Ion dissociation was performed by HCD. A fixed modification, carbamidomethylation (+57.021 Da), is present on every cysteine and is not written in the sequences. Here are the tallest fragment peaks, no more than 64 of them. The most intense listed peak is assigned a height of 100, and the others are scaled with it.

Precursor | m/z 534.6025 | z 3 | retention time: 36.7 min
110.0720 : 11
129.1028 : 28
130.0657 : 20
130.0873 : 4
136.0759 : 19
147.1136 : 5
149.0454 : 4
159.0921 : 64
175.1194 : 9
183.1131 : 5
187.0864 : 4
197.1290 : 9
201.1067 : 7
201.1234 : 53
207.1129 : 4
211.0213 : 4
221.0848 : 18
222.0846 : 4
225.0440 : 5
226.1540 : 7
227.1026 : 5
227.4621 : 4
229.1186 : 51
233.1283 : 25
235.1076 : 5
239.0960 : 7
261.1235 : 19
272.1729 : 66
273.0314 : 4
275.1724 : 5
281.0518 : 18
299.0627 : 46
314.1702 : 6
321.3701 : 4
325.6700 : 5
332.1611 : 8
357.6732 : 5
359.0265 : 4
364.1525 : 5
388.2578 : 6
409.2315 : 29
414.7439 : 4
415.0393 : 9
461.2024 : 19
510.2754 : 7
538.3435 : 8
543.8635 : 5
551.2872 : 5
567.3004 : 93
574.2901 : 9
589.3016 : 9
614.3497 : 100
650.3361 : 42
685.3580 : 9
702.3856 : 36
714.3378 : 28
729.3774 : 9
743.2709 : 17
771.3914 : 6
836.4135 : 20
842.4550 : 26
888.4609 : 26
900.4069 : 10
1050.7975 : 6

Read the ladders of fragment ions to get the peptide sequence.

A precursor at m/z 534.6025 with charge 3+ means a neutral mass of 1600.786 Da.

y ions: C-terminus first, starting mass water plus a proton (19.018):
y1 175.1194: +156.1016 = R
y2 272.1729: +97.0535 = P
y3 409.2315: +137.0586 = H
y4 510.2754: +101.0439 = T
y5 567.3004: +57.0250 = G
y6 714.3378: +147.0374 = M(+15.99)
y7 900.4069: +186.0691 = W
Last y ion to whole peptide (MH+): 701.39 = an unresolved gap

From the N-terminus, the b series, with one proton (1.007) as its origin:
b2 226.1540: +225.1467 = a gap consistent with K + P
b? 589.3016: +363.1476 = an unresolved gap
b? 702.3856: +113.0840 = L/I
b? 888.4609: +186.0753 = W

Together the steps give <gap 225.1467><gap 363.1476>LWM[+15.9949]GTHPR, with each open stretch written as its mass. L = Leu or Ile.

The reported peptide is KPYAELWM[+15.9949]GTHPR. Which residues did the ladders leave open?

KP accounts for the 225.1467 gap (calc. 225.148).
YAE accounts for the 363.1476 gap (calc. 363.143).
Calculated mass 1600.782 Da; observed 1600.786 Da.

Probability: 99%
Matched peaks:
y(1): 175.12
y(2): 272.17
y(3): 409.23
y(4): 510.28
y(5): 567.30
y(6): 714.34
y(6)^2: 357.67
y(7): 900.41
b(2): 226.15
b(5): 589.30
b(6): 702.39
b(7): 888.46
y(6)-CH4SO: 650.34
y(6)-CH4SO^2: 325.67
y(7)-CH4SO: 836.41
b(6)-NH3: 685.36
int. AEL: 314.17
int. PYA: 332.16
int. YAE: 364.15
int. PYAE: 461.20
int. PYAEL: 574.29
Imm-H: 110.07
Imm-Y: 136.08
Imm-W: 159.09